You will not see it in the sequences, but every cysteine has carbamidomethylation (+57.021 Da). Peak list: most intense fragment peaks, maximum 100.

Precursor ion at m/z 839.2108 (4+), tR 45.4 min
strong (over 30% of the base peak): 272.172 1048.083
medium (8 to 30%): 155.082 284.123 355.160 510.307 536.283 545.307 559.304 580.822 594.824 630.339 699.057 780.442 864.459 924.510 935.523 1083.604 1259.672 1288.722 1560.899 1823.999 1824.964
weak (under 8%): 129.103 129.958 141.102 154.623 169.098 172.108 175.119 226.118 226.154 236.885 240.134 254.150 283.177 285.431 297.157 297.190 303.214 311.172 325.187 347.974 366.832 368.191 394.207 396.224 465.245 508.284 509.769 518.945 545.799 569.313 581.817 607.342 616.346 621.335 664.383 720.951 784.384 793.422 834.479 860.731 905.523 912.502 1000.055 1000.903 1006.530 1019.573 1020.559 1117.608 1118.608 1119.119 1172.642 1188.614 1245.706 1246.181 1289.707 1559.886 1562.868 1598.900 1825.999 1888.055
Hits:
  APADPGKAGVPGVAAPGAPAAAPPAKEIPEVLVDPR, good
Molecular formula: C151H245N41O45
Monoisotopic mass: 3352.8143 Da
Matched intensity: 73%
Backbone bonds with an ion: 13 of 35
Neutral mass: 3352.814 Da
Order taken from the database: A1-P2, P5-V10, P11-G12, P16-A18, P19-A22, P23-I28, P29-D34
Fragment assignments:
175.119,y(1) +R
272.172,y(2) +P
924.510,y(8)
1559.886,y(14)
780.442,y(14)²⁺
935.523,y(18)²⁺
1048.083,y(21)²⁺ +PGA
699.057,y(21)³⁺
1083.604,y(22)²⁺ +A
1119.119,y(23)²⁺ +A
1245.706,y(26)²⁺ +PGV
169.098,b(2) +AP
240.134,b(3) +A
355.160,b(4) +D
864.459,b(10)
509.769,b(12)²⁺ +PG
1117.608,b(13) +V
559.304,b(13)²⁺
594.824,b(14)²⁺ +A
1259.672,b(15) +A
630.339,b(15)²⁺
1019.573,y(9)-H2O
1020.559,y(9)-NH3
621.335,b(15)-H2O²⁺
141.102,a(2)
1118.608,precursor³⁺
155.082,internal PG
226.118,internal APG
254.150,internal GVP
283.177,internal PGK
284.123,internal PAD
297.157,internal AAPG
297.190,internal PAK
311.172,internal GVPG
325.187,internal AGVP
394.207,internal PGAPA
396.224,internal PGVAA
465.245,internal PGAPAA
510.307,internal PGKAGV
1560.899,y(14) M+1

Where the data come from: The specimen is from Homo sapiens. Proteins were subjected to digestion with trypsin. Fragmentation: HCD.